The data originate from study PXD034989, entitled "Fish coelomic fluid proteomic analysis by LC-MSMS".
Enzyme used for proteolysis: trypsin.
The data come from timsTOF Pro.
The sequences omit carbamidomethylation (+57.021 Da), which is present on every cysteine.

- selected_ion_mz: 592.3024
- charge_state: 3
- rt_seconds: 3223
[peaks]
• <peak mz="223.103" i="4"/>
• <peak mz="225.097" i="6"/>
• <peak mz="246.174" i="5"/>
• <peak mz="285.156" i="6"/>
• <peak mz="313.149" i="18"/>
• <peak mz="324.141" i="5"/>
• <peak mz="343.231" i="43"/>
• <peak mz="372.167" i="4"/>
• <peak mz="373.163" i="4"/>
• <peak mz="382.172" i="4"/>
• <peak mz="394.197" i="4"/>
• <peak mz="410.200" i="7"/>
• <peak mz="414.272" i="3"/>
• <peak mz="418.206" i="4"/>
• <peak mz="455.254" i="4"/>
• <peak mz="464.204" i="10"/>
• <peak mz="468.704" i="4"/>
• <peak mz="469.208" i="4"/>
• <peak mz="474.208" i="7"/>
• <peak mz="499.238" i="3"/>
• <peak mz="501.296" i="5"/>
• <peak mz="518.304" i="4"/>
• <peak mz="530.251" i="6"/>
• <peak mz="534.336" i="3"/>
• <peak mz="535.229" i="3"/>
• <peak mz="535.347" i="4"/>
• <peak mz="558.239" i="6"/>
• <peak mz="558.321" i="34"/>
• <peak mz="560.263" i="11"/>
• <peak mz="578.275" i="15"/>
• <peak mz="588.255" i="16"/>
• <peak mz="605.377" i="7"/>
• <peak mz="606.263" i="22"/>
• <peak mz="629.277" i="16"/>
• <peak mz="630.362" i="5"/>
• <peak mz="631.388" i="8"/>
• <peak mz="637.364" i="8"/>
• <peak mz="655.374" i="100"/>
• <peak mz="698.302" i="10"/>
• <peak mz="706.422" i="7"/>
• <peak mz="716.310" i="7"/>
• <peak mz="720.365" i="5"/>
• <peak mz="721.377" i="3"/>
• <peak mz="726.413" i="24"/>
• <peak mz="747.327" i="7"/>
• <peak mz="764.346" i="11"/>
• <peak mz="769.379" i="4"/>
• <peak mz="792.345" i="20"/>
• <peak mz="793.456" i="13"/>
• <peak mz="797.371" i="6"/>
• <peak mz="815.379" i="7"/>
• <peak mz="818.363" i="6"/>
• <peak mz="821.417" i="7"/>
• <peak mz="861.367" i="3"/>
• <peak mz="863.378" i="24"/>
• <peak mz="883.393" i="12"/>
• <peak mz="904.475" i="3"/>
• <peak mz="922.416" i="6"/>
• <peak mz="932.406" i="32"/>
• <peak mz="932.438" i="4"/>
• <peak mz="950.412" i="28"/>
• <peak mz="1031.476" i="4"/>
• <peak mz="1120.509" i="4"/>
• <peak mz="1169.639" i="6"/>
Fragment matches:
* 343.231 = y3 +PVK
* 414.272 = y4 +A
* 501.296 = y5 +S
* 558.321 = y6 +G
* 655.374 = y7 +P
* 726.413 = y8 +A
* 1169.639 = y12
* 382.172 = b3 +AYF
* 469.208 = b4 +S
* 606.263 = b5 +H
* 792.345 = b6 +W
* 863.378 = b7 +A
* 950.412 = b8 +S
* 1120.509 = b10 +VA
* 637.364 = y7-H2O
* 588.255 = b5-H2O
* 932.406 = b8-H2O
* 1031.476 = b9-H2O
* 764.346 = a6
* 922.416 = a8
* 225.097 = int. SH
* 313.149 = int. APGS
* 324.141 = int. HW
* 372.167 = int. FSH
* 410.200 = int. PGSAP
* 535.229 = int. YFSH
* 558.239 = int. FSHW
First choice: AYFSHWASVAPGSAPVK [99%]
Mods: none
Calculated monoisotopic mass: 1773.8839 Da
Matched intensity: 65%
Bonds covered: 12 of 16
Residues the ladder does not order: A1-F3, P15-K17